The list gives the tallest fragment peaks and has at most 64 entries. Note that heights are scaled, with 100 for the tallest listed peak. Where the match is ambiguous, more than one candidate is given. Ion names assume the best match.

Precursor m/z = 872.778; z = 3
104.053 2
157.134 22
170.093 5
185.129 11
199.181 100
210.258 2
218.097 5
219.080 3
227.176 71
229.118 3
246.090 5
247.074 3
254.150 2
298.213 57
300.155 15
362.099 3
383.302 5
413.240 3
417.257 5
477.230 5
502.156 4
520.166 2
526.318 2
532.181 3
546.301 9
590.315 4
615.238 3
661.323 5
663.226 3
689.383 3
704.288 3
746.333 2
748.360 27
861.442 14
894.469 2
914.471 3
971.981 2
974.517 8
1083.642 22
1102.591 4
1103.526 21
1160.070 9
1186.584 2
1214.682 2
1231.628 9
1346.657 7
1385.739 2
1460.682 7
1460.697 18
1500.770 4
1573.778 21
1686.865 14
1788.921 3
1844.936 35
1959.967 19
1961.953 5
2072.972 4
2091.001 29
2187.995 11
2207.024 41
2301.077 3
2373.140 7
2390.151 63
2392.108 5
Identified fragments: 199.181 = a2, 227.176 = b2, 2390.151 = y21, 298.213 = b3, 1844.936 = y16, 2091.001 = y18, 748.360 = y6, 157.134 = internal-IA-CO, 1103.526 = y19^2, 1573.778 = y13, 1959.967 = y17, 1460.697 = y12, 300.155 = internal-AID, 1686.865 = y14, 861.442 = y7, 185.129 = internal-IA, 546.301 = y4, 1231.628 = y10, 1160.070 = y20^2, 1346.657 = y11, 2373.140 = y21-NH3, 661.323 = y5, 417.257 = y3, 1102.591 = y9, 413.240 = internal-IAID, 229.118 = internal-ID, 362.099 = internal-DMD, 247.074 = internal-DM, 219.080 = internal-DM-CO, 971.981 = y17-NH3^2, 894.469 = y15^2, 104.053 = imm. M, 1186.584 = y21-H2O^2
Peptide matches: {"LIAIDMDGTLLNDEQLISDENRK": "99%"}
Elemental formula: C110H186N30O41S; Cleavages seen: 18 of 22; Protein: 5-amino-6-(5-phospho-D-ribitylamino)uracil phosphatase YcsE (ycsE, P42962); Organism: Bacillus subtilis; Neutral mass: 2615.312 Da

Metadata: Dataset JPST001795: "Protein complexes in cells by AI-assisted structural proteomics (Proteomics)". The biological source of the sample is Bacillus subtilis subsp. subtilis str. 168. In-cell crosslinking mass spectrometry (DSSO crosslinker) and co-fractionation mass spectrometry were combined to identify protein–protein interactions in Bacillus subtilis 168. The interactions were then modelled with AlphaFold-Multimer. A whole-cell label-free proteome of untreated cells was used to estimate protein abundance. Recorded for this sample: strain: 168. Protease used: trypsin. The peptides were measured on Q Exactive.